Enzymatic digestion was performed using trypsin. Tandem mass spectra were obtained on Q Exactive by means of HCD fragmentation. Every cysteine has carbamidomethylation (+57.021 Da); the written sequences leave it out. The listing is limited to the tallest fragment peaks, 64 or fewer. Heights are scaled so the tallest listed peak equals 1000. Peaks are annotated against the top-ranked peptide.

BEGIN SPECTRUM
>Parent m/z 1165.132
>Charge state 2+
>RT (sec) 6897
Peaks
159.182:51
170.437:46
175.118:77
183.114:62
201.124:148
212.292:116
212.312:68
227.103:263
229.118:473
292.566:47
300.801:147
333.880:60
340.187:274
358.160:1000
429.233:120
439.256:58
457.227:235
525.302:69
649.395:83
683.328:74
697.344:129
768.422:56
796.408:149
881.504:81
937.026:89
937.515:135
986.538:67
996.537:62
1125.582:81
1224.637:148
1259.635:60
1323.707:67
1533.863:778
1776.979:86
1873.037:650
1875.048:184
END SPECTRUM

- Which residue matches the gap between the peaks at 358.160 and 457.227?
  For a gap of 99.067, the match is valine (V), with residue mass 99.068.

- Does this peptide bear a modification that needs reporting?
  Negative.

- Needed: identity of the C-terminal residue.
  K, lysine.

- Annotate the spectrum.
  201.12 a2, 227.10 int. PE, 229.12 b2, 340.19 int. PEL, 358.16 b3, 429.23 a4, 439.26 int. VPEL, 457.23 b4, 525.30 y4, 649.40 int. PELPLV, 683.33 b6, 796.41 b7, 881.50 y7, 937.03 y16++, 986.54 y17++, 996.54 y8, 1125.58 y9, 1224.64 y10, 1323.71 y11, 1533.86 y13, 1873.04 y16

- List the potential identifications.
  VEEVPELPLVVEDKVESYKK
Confidence in the match: confident, 99%
Next best: -

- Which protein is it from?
  Large ribosomal subunit protein uL4 (Rpl4, P50878), residues 144 to 163 (not unique: other genes encoding it, 1).

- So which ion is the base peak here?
  mz=358.160; ion=b3; description=the first 3 residues (VEE), charge 1+

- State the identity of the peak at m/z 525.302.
  The identity of the m/z 525.302 peak is y4: the last 4 residues (SYKK), charge 1+.

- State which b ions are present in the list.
  b2, b3, b4, b6 and b7.